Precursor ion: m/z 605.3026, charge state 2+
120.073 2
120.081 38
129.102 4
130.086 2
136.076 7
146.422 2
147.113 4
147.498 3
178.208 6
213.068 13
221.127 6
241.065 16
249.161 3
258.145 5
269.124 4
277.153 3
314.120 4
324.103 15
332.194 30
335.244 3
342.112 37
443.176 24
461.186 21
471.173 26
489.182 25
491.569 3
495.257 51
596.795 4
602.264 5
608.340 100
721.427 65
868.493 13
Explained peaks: y1 (147.113) | y3 (332.194) | y4 (495.257) | y5 (608.340) | y6 (721.427) | y7 (868.493) | b2 (241.065) | b3 (342.112) | b4 (489.182) | b5 (602.264) | y1-H2O (129.102) | y1-NH3 (130.086) | y2-NH3 (258.145) | b3-H2O (324.103) | b4-H2O (471.173) | a2 (213.068) | a3 (314.120) | a4 (461.186) | precursor-NH3^2 (596.795) | int LY-CO (249.161) | int LY (277.153) | immonium F (120.081) | immonium Y (136.076)
Potential peptides:
1) C[Pyro-carbamidomethyl]PTFILYGQK, probability 0.75
Neutral mass: 1208.591 Da

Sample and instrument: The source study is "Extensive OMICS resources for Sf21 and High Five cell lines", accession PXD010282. Organisms in this study: Spodoptera frugiperda and Trichoplusia ni. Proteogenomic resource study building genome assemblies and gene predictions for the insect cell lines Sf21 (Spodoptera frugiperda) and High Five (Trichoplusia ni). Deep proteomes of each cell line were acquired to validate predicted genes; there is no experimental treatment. Sample conditions: strain: High Five; material: cells; extract: tryptic peptides, high pH reversed-phase prefractionated; method: MaxQuant Andromeda peak list, HCD FTMS. Digestion protease: trypsin. Peaks come from MaxQuant's processed lists, in which most multiply charged fragments are given as 1+.